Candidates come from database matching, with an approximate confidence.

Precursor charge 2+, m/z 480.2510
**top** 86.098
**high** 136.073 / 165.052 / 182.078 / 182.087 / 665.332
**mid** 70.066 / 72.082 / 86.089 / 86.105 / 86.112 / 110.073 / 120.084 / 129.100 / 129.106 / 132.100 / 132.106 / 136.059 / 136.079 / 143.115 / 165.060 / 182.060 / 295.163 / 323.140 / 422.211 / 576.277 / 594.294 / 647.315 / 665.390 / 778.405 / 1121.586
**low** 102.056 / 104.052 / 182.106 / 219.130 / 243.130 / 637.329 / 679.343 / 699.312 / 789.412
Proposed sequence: GQHVTAALY
Estimated confidence: 99%
Theoretical neutral mass: 958.4872 Da
Precursor mass error: +0.2 ppm
Explained intensity: 55%
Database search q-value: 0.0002
Protein match: F-box only protein 21 (FBXO21, O94952)
Species: Homo sapiens
Identified fragments: 72.08 -> immonium V; 86.10 -> immonium L/I; 110.07 -> immonium H; 136.07 -> immonium Y; 182.08 -> y1; 295.16 -> y2; 323.14 -> b3; 422.21 -> b4; 576.28 -> b6-H2O; 594.29 -> b6; 647.32 -> b7-H2O; 665.33 -> b7; 778.41 -> b8

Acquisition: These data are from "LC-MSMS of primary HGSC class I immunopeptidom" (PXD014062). The sample was sourced from Homo sapiens. Tumor homogenized in CHAPS lysis buffer; MHC class I peptides immunoprecipitated with W6/32 antibody beads, dried; nano-LC C18 56-min gradient on Q Exactive HF, data-dependent top-20 MS/MS. The sample: material: ovarian tumor tissue; clinical group: high-grade serous ovarian carcinoma; extract: MHC class I immunoprecipitated peptides (W6/32). No protease digestion was performed before the peptides were measured. MS instrument: Q Exactive HF.